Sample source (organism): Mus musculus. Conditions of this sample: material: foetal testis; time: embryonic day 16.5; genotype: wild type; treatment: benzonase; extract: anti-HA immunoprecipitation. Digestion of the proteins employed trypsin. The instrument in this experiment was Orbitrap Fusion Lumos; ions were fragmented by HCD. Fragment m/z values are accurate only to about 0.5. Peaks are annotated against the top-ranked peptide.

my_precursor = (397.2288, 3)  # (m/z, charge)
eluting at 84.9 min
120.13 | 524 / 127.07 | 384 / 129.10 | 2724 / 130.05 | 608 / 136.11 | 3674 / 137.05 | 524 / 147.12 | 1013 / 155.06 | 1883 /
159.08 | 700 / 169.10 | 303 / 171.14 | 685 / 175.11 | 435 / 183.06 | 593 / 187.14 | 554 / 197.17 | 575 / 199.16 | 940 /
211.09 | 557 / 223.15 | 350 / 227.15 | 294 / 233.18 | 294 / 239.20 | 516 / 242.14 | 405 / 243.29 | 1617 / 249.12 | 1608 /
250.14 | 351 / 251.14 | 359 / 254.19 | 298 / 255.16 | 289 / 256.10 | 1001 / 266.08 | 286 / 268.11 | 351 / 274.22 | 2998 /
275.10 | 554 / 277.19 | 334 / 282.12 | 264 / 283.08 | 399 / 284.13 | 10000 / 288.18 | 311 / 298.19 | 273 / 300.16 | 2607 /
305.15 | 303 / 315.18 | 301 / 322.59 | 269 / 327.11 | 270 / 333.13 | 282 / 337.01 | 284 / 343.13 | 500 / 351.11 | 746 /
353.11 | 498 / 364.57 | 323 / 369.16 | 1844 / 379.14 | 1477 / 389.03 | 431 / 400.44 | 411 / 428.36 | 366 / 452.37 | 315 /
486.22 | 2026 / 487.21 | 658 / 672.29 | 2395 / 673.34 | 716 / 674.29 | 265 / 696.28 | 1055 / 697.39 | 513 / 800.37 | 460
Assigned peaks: 175.11 is y1 +R | 274.22 is y2 +V | 389.03 is y3 +D | 486.22 is y4 +P | 672.29 is y5 +W | 800.37 is y6 +K | 277.19 is b2 +YL | 256.10 is y2-H2O | 249.12 is a2 | 136.11 is Imm-Y | 159.08 is Imm-W | 487.21 is y4 iso1 | 673.34 is y5 iso1
Suggested sequence: YLLKWPDVR (99%)
Molecular formula: C58H88N14O13
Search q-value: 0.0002
Species: Mus musculus